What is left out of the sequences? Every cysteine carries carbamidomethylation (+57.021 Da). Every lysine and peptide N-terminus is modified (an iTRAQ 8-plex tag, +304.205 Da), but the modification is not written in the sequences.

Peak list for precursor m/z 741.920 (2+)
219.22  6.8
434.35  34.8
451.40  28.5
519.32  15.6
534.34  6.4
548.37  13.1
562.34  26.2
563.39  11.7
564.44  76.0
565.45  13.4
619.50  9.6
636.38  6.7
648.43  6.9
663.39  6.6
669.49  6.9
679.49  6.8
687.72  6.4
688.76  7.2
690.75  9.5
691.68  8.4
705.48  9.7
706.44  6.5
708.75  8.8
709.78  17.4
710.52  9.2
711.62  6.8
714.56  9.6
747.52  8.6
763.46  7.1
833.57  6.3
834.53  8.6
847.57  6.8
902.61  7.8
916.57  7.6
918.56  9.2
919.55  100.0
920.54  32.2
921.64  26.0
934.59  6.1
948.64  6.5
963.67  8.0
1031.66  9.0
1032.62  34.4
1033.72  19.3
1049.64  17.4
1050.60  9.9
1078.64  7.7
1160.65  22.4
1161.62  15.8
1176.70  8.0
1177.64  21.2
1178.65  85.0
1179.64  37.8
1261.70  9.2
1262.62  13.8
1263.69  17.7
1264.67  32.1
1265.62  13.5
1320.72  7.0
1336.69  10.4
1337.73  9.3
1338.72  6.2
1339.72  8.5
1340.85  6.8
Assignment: EQGQGDLK [firm, 99%]
Modifications: only the fixed ones; Calculated mass: 1481.8299 Da; Explained intensity: 47%; Neutral mass: 1481.825 Da; Stretches of unproven order: none
What each peak is: 434.35 -> b1, 451.40 -> y1, 534.34 -> a2, 562.34 -> b2, 563.39 -> b2 M+1, 564.44 -> y2, 565.45 -> y2 M+1, 619.50 -> b3, 679.49 -> y3, 747.52 -> b4, 847.57 -> y5-NH3, 902.61 -> b6-NH3, 919.55 -> b6, 920.54 -> b6 M+1, 921.64 -> y6, 1031.66 -> y7-H2O, 1032.62 -> b7, 1033.72 -> b7 M+1, 1049.64 -> y7, 1050.60 -> y7 M+1

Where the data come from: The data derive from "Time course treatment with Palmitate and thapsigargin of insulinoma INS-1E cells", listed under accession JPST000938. Sample organism: Rattus rattus. Experimental condition: material: INS-1E insulinoma cells; strain: INS-1E. Peptides were generated by digestion with trypsin. Instrument and fragmentation method: LTQ Orbitrap Velos, CID. MS2 resolution: low (0.5 m/z tolerance).